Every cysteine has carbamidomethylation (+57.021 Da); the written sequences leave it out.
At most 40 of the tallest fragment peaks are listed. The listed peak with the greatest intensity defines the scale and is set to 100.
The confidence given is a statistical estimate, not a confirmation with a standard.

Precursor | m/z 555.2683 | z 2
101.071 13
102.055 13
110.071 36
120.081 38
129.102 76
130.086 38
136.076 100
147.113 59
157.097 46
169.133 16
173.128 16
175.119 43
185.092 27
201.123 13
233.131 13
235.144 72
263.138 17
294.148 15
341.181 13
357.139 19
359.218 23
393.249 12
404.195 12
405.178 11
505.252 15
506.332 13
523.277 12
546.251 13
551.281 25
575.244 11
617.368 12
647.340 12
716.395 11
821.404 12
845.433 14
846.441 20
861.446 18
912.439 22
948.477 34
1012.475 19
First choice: PSGDAFIQM[Oxidation]K (prob. 99%)
Modified residues: oxidation on M9 | Elemental formula: C48H76N12O16S | Calculated mass: 1108.5223 Da | Bond coverage: 6 of 9 | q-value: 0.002 | Protein match: Epithelial splicing regulatory protein 1 (ESRP1, Q6NXG1) | Position in protein: 487-496
Annotation:
147.11 y1
294.15 y2
1012.48 y9
185.09 b2
357.14 b4
575.24 b6
129.10 y1-H2O
130.09 y1-NH3
404.20 y3-H2O
405.18 y3-NH3
861.45 y8-CH4SO
948.48 y9-CH4SO
157.10 a2
101.07 immonium Q
120.08 immonium F

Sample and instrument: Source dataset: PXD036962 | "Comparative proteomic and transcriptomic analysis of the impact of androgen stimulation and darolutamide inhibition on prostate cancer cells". Sample: Homo sapiens. The sample: strain: VCaP; material: prostate cancer cell line. Cleaved with trypsin. Precursors were fragmented using HCD; instrument: Q Exactive Plus.